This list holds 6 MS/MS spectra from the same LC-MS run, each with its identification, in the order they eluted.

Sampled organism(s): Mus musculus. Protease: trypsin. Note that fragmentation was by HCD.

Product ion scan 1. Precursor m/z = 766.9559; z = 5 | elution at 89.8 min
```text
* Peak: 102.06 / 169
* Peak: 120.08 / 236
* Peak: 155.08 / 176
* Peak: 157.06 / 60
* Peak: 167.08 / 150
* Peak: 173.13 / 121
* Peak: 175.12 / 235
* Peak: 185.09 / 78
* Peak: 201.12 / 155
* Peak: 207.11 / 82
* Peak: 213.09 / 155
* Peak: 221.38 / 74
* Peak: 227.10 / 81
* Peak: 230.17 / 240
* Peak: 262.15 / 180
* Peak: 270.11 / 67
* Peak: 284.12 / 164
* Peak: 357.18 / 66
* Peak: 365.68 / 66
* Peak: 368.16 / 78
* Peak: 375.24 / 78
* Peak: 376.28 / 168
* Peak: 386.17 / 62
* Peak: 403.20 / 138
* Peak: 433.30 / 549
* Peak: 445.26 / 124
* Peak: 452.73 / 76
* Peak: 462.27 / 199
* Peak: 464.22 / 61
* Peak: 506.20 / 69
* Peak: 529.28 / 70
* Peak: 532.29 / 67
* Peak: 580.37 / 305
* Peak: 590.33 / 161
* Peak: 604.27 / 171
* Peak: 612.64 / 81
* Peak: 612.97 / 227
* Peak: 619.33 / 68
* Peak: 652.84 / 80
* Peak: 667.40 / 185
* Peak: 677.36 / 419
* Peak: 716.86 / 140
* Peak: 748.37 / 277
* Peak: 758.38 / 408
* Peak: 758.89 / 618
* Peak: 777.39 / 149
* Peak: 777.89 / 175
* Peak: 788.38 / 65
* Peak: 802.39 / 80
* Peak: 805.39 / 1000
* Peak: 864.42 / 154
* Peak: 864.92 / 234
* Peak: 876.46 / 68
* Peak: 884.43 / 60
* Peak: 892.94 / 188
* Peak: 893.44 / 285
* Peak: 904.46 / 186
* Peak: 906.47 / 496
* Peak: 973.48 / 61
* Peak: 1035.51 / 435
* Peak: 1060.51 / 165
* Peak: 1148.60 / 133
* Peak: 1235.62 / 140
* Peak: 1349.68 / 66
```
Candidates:
1. (tmt)-SSTEARPGTSTAGT(ph)PDGPEAPPGPDAS(ph)PDASFGK(tmt) (strong, 85%)
Mods: a TMT 6/10/11-plex tag on the N-terminus, phosphorylation on T14, phosphorylation on S27 and a TMT 6/10/11-plex tag on K34
Matched intensity: 41%
Protein: Membrane-associated phosphatidylinositol transfer protein 1 (Pitpnm1, O35954)
Peak identities: y1 at 376.28, y2 at 433.30, y3 at 580.37, y4 at 667.40, b11^2+ at 652.84, b13^2+ at 716.86, y14-98^2+ at 777.39, y20-98^2+ at 1060.51, b14-98^2+ at 758.38, b16-98^2+ at 864.42, b17-98^2+ at 892.94, int PDG at 270.11, int GPE at 284.12, int PPGPD at 464.22, imm(E) at 102.06, imm(F) at 120.08, intact tag at 230.17, b14-98^2+ iso1 at 758.89, y14-98^2+ iso1 at 777.89, b16-98^2+ iso1 at 864.92, b17-98^2+ iso1 at 893.44

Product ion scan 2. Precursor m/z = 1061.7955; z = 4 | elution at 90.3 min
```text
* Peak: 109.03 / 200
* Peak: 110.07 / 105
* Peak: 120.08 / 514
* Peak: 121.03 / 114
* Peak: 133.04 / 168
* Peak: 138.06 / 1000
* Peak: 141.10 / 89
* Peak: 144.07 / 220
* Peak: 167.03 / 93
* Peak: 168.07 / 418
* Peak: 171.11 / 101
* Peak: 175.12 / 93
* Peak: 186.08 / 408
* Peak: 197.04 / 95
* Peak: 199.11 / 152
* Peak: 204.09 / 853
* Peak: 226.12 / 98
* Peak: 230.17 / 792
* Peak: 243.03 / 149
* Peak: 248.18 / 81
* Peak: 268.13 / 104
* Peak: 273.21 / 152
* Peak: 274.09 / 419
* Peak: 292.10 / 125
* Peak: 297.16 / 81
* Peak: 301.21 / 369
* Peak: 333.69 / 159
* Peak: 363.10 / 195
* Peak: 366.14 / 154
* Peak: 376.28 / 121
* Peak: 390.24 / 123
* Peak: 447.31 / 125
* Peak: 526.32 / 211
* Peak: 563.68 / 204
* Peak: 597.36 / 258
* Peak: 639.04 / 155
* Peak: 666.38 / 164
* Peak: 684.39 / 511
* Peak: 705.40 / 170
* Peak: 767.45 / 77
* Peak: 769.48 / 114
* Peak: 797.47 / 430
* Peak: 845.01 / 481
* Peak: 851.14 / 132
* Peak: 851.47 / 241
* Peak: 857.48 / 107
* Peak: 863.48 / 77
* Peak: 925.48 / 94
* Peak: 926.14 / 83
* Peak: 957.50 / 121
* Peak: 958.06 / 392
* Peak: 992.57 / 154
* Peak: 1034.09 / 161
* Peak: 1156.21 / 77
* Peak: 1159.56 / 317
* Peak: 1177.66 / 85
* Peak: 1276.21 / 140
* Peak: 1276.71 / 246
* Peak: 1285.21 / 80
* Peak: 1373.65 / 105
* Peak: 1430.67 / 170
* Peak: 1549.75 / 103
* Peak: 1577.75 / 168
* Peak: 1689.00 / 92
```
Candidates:
1. (tmt)-APQASIC(cam)SDVDGFPTSQATS(ph)PEPGK(tmt)K(tmt)DEEAK(tmt) (strong, 90%)
Mods: a TMT 6/10/11-plex tag on the N-terminus, carbamidomethylation on C7, phosphorylation on S20, a TMT 6/10/11-plex tag on K25, a TMT 6/10/11-plex tag on K26 and a TMT 6/10/11-plex tag on K31
Matched intensity: 52%
Protein: Junctional cadherin 5-associated protein (Jcad, Q5DTX6)
Peak identities: y1 at 376.28, y2 at 447.31, y4 at 705.40, y9^2+ at 845.01, y9^3+ at 563.68, y11^2+ at 958.06, y11^3+ at 639.04, b1 at 301.21, b3 at 526.32, b4 at 597.36, b5 at 684.39, b6 at 797.47, b7 at 957.50, b9 at 1159.56, b11 at 1373.65, b12 at 1430.67, b13 at 1577.75, y12-98^2+ at 992.57, y18-98^2+ at 1285.21, b5-18 at 666.38, a1 at 273.21, a6 at 769.48, a13 at 1549.75, int PT-28 at 171.11, int PT at 199.11, int PQ at 226.12, int PQA at 297.16, int C(cam)SD at 363.10, imm(F) at 120.08, imm(C(cam)) at 133.04, intact tag at 230.17

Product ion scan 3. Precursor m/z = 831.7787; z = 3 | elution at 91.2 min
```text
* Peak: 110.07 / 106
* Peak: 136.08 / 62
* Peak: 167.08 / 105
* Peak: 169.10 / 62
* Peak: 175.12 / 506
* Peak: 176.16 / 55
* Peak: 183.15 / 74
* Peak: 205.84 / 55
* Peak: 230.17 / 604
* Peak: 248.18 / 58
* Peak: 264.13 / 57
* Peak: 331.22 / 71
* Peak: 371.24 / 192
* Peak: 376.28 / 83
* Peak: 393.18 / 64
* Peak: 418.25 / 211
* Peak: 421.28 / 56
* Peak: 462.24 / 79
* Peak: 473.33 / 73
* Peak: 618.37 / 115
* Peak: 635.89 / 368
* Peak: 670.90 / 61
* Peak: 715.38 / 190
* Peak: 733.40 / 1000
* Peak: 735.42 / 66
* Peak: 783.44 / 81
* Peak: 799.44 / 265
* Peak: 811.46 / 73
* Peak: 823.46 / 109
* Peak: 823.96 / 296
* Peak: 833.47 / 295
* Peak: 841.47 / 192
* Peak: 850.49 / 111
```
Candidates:
1. (tmt)-TSISDPPES(ph)PPLLPPREPVR (strong, 90%)
Mods: a TMT 6/10/11-plex tag on the N-terminus and phosphorylation on S9
Matched intensity: 66%
Protein: Son of sevenless homolog 1 (Sos1, Q62245)
Peak identities: y1 at 175.12, y3 at 371.24, y7 at 850.49, y11^2+ at 635.89, b1 at 331.22, b2 at 418.25, b4 at 618.37, b5 at 733.40, y7-17 at 833.47, y14-98^2+ at 783.44, b5-18 at 715.38, int PPLL at 421.28, intact tag at 230.17

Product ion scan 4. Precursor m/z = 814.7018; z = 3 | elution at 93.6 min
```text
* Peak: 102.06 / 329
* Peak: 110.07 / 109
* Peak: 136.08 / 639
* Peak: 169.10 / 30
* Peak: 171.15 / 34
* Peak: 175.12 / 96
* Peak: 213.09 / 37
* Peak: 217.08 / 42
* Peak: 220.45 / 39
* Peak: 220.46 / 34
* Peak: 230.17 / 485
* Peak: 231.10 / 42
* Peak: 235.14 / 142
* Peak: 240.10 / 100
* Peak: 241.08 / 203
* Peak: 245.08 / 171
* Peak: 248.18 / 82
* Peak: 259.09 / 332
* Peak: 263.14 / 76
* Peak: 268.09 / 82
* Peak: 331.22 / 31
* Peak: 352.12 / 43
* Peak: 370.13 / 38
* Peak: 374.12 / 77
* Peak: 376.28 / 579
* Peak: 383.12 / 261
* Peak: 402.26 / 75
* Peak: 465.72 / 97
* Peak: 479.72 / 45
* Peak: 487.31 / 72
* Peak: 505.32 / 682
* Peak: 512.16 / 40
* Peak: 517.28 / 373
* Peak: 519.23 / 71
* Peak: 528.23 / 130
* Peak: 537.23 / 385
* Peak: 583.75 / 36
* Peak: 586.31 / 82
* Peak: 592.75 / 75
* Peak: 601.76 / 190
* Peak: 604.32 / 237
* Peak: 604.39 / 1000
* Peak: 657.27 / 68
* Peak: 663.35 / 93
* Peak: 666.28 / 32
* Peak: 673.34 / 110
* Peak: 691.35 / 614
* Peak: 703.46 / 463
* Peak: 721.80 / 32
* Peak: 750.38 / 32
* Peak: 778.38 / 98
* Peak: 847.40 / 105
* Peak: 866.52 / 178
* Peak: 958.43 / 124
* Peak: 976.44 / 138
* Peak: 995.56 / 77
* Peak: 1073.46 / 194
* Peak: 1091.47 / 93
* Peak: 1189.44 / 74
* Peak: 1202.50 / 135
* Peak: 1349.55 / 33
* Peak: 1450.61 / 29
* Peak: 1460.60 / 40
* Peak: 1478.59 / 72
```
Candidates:
1. (tmt)-TADSSSS(ph)EDEEEYVVEK(tmt) (strong, 95%)
Mods: a TMT 6/10/11-plex tag on the N-terminus, phosphorylation on S7 and a TMT 6/10/11-plex tag on K17
Matched intensity: 74%
Protein: Chromobox protein homolog 5 (Cbx5, Q61686)
Peak identities: y1 at 376.28, y2 at 505.32, y3 at 604.39, y4 at 703.46, y5 at 866.52, y6 at 995.56, b1 at 331.22, b2 at 402.26, b3 at 517.28, b4 at 604.32, b5 at 691.35, b6 at 778.38, b9 at 1189.44, y2-18 at 487.31, b4-18 at 586.31, b5-18 at 673.34, b7-98 at 847.40, b8-98 at 976.44, b9-98 at 1091.47, b11-98 at 1349.55, b12-98 at 1478.59, a5 at 663.35, a6 at 750.38, int ED-28 at 217.08, int EE-28 at 231.10, int YV-28 at 235.14, int EE-18 at 241.08, int ED at 245.08, int EE at 259.09, int YV at 263.14, int EDE at 374.12, imm(E) at 102.06, imm(Y) at 136.08, intact tag at 230.17

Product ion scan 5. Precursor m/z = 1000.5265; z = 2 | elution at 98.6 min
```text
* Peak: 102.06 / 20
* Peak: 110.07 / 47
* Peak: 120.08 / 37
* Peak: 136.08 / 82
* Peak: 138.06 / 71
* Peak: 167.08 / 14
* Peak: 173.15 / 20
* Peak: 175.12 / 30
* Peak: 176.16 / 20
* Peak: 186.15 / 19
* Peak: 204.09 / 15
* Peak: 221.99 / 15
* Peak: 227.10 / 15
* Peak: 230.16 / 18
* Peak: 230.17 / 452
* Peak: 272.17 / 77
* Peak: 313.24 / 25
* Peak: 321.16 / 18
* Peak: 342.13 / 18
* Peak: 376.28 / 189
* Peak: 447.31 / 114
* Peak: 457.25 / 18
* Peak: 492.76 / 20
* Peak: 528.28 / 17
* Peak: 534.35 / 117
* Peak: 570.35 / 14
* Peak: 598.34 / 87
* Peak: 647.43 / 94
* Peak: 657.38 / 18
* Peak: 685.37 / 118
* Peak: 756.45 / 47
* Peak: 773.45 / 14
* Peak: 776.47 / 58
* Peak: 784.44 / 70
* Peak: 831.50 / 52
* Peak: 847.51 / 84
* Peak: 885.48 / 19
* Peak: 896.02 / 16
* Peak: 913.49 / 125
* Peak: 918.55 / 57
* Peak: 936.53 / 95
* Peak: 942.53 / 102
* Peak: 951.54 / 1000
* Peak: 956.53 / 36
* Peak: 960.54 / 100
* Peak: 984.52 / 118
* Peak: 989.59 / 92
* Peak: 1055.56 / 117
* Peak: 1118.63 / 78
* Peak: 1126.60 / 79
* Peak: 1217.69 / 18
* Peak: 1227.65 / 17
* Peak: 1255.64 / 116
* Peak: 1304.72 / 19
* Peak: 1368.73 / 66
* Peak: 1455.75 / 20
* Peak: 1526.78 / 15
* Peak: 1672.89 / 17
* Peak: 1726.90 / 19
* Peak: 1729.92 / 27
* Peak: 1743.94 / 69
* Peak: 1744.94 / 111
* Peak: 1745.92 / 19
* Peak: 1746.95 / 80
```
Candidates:
1. (ac)-S(ph)EK(tmt)SVEAAAELSAK(tmt) (very strong, 99%)
Mods: acetylation on the N-terminus, phosphorylation on S1, a TMT 6/10/11-plex tag on K3 and a TMT 6/10/11-plex tag on K14
Matched intensity: 72%
Protein: Parathymosin (Ptms, Q9D0J8)
Peak identities: y1 at 376.28, y2 at 447.31, y3 at 534.35, y4 at 647.43, y5 at 776.47, y6 at 847.51, y7 at 918.55, y8 at 989.59, y9 at 1118.63, y10 at 1217.69, y11 at 1304.72, y12^2+ at 831.50, y13^2+ at 896.02, b3-98 at 598.34, b4-98 at 685.37, b5-98 at 784.44, b6-98 at 913.49, b7-98 at 984.52, b7-98^2+ at 492.76, b8-98 at 1055.56, b8-98^2+ at 528.28, b9-98 at 1126.60, b10-98 at 1255.64, b11-98 at 1368.73, b12-98 at 1455.75, b13-98 at 1526.78, precursor-98^2+ at 951.54, imm(E) at 102.06, intact tag at 230.17

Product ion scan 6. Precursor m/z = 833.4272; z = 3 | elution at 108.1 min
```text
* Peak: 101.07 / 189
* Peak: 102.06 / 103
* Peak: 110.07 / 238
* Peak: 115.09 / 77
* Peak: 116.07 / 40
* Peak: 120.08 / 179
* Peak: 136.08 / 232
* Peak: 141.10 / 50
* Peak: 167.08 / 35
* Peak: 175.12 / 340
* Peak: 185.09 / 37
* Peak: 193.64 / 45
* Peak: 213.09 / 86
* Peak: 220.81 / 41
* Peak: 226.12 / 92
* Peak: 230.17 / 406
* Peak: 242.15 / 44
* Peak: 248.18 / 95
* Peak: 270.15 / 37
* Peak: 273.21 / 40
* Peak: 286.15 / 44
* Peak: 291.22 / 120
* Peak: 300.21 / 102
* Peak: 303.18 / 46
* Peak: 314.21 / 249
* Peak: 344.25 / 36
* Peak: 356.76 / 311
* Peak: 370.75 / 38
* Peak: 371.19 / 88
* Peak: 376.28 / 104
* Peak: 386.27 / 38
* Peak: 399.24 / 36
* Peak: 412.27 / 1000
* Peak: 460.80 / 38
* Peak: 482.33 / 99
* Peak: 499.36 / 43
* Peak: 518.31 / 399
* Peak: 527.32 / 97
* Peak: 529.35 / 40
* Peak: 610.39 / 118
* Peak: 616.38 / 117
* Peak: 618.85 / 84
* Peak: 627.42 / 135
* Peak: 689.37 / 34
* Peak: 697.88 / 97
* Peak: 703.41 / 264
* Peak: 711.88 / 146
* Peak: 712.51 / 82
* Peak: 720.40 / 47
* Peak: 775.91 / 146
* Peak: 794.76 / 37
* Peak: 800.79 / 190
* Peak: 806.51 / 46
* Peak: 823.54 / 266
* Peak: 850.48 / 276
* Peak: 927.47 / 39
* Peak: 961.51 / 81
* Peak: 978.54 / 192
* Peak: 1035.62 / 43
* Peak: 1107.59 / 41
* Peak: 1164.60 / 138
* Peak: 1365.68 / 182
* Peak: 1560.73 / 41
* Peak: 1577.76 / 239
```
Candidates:
1. (tmt)-RLQIT(ph)PDSNGEQFSSLIQR (very strong, 99%)
Mods: a TMT 6/10/11-plex tag on the N-terminus and phosphorylation on T5
Matched intensity: 71%
Protein: E3 ubiquitin-protein ligase NEDD4-like (Nedd4l, Q8CFI0)
Peak identities: y1 at 175.12, y2 at 303.18, y4 at 529.35, y5 at 616.38, y6 at 703.41, y7 at 850.48, y8 at 978.54, y9 at 1107.59, y10 at 1164.60, y12 at 1365.68, y14 at 1577.76, b1 at 386.27, b1^2+ at 193.64, b2 at 499.36, b3 at 627.42, b3^2+ at 314.21, b4^2+ at 370.75, y2-17 at 286.15, y3-17 at 399.24, y8-17 at 961.51, y14-17 at 1560.73, b2-17 at 482.33, b3-17 at 610.39, b5-98 at 823.54, b5-98^2+ at 412.27, b6-98^2+ at 460.80, b7-98 at 1035.62, b7-98^2+ at 518.31, b9-98^2+ at 618.85, b11-98^2+ at 711.88, b12-98^2+ at 775.91, int PD-28 at 185.09, int PD at 213.09, int LQ at 242.15, imm(Q) at 101.07, imm(E) at 102.06, imm(F) at 120.08, intact tag at 230.17